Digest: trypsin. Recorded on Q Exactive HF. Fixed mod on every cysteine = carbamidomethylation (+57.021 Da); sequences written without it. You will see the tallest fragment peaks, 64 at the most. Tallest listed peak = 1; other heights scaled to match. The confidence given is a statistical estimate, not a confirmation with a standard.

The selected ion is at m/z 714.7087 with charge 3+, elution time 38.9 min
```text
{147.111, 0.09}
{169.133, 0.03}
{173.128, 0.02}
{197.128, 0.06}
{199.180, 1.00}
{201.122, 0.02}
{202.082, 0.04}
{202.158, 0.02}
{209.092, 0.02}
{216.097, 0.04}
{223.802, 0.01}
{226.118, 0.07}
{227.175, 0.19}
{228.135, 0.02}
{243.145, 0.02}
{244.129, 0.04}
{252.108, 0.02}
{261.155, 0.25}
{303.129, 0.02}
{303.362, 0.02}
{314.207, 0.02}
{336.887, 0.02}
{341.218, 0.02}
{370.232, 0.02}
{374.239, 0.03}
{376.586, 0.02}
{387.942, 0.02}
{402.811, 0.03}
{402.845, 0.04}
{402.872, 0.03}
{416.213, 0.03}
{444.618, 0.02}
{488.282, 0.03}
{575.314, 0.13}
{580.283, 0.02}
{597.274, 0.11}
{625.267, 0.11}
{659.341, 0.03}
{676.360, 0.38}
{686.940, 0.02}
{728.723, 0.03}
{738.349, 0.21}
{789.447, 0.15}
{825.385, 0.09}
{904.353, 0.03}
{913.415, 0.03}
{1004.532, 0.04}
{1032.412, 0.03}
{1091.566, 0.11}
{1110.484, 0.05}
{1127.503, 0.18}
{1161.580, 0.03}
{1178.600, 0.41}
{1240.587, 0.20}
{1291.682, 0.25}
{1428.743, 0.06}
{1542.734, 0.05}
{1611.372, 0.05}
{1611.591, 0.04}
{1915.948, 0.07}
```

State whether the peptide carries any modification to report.
No, nothing to report.

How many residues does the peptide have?
It contains 20 residues.

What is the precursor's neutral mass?
A neutral mass of 2141.104 Da follows from (m/z − 1.00728) × 3.

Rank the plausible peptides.
1. LISASQNHLSSSQITSNINK - secure

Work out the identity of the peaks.
| m/z | ion |
|---|---|
| 199.180 | a2 |
| 1178.600 | y11 |
| 676.360 | y6 |
| 261.155 | y2 |
| 1291.682 | y12 |
| 227.175 | b2 |
| 789.447 | y7 |
| 575.314 | y5 |
| 1091.566 | y10 |
| 147.111 | y1 |
| 1915.948 | y18 |
| 1428.743 | y13 |
| 244.129 | y2-NH3 |
| 216.097 | int. SQ |
| 1004.532 | y9 |
| 202.082 | int. SN |
| 1161.580 | y11-NH3 |
| 374.239 | y3 |
| 659.341 | y6-NH3 |
| 488.282 | y4 |
| 416.213 | int. SSQI |
| 303.129 | int. SSQ |
| 173.128 | int. IS-CO |
| 201.122 | int. IS |
| 314.207 | b3 |
| 228.135 | int. NI |
| 243.145 | y2-H2O |
| 252.108 | int. NH |

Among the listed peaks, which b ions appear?
b2 and b3.

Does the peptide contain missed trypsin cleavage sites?
Zero.

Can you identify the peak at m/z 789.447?
The m/z 789.447 peak is y7, meaning the last 7 residues (ITSNINK), charge 1+.

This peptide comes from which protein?
Sec31-related protein (A0A3Q0KVF0), residues 111 to 130.